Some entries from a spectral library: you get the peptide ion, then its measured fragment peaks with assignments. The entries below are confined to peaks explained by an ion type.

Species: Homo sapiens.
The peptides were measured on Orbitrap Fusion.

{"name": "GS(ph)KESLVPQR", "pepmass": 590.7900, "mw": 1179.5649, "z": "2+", "mz": [400.231, 541.802, 699.415, 828.457, 255.146, 499.299, 384.189, 683.372, 612.383, 584.305, 383.204, 175.119, 810.447, 226.120, 471.222, 198.124, 478.781], "intensity": [1.00, 1.00, 0.91, 0.87, 0.67, 0.43, 0.33, 0.30, 0.25, 0.18, 0.14, 0.13, 0.08, 0.06, 0.06, 0.06, 0.04], "assignment": ["y3", "precursor-H3PO4(2+)", "y6", "y7", "b3-H3PO4", "y4", "b4-H3PO4", "b7-H3PO4", "y5", "b6-H3PO4", "y3-NH3", "y1", "y7-H2O", "int(PQ)", "b5-H3PO4", "int(PQ-CO)", "y8(2+)"]}
Probability correct: 0.99

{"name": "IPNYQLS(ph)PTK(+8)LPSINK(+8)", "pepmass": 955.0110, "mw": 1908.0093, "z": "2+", "mz": [566.331, 906.505, 906.002, 269.167, 616.294, 849.463, 679.412, 1013.614, 1195.704, 503.219, 375.162, 798.397, 136.073, 898.448, 898.965, 325.185, 137.115, 548.323, 412.212, 1245.698, 183.147, 251.156, 382.248], "intensity": [1.00, 1.00, 0.65, 0.51, 0.35, 0.35, 0.34, 0.32, 0.25, 0.23, 0.20, 0.19, 0.19, 0.19, 0.18, 0.18, 0.17, 0.16, 0.14, 0.14, 0.12, 0.12, 0.11], "assignment": ["y5", "precursor-H3PO4(2+) 13C", "precursor-H3PO4(2+)", "y2", "b5", "y15-H3PO4(2+)", "y6", "y9", "y11-H3PO4", "int(PNYQ)", "int(PNY)", "b7-H3PO4", "immonium Y", "y15(2+)", "y15(2+) 13C", "b3", "y1-H2O", "y5-H2O", "int(PSIN)", "b11-H3PO4", "a2", "y2-H2O", "y3"]}
Probability correct: 0.99

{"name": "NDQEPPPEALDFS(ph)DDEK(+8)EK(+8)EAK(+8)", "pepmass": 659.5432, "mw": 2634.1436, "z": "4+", "mz": [723.832, 666.319, 584.224, 928.936, 487.172, 137.115, 681.277, 780.370, 815.888, 227.099, 226.161, 421.202, 358.131, 816.379, 298.136, 355.157, 201.121, 592.787, 230.074, 715.311, 199.105, 155.125, 185.125, 120.079, 258.104, 492.235, 157.132, 880.419, 229.116], "intensity": [1.00, 0.99, 0.82, 0.81, 0.70, 0.68, 0.61, 0.55, 0.49, 0.49, 0.46, 0.45, 0.42, 0.42, 0.37, 0.37, 0.33, 0.27, 0.26, 0.25, 0.25, 0.24, 0.23, 0.23, 0.22, 0.22, 0.20, 0.18, 0.18], "assignment": ["y12-H3PO4(2+)", "y11-H3PO4(2+)", "b5", "y16-H3PO4(2+)", "b4", "y1-H2O", "b6", "y13-H3PO4(2+)", "y14-H3PO4(2+)", "int(EP)", "y2", "int(EPPP)", "b3", "y14-H3PO4(2+) 13C", "int(PEA)", "int(QEP)", "int(LD-CO)", "y10-H3PO4(2+)", "b2", "y11(2+)", "int(EP-CO)", "y1", "int(AL)", "immonium F", "int(QE)", "int(PPPEA)", "int(AL-CO)", "y15-H3PO4(2+)", "int(LD)"]}
Probability correct: 0.99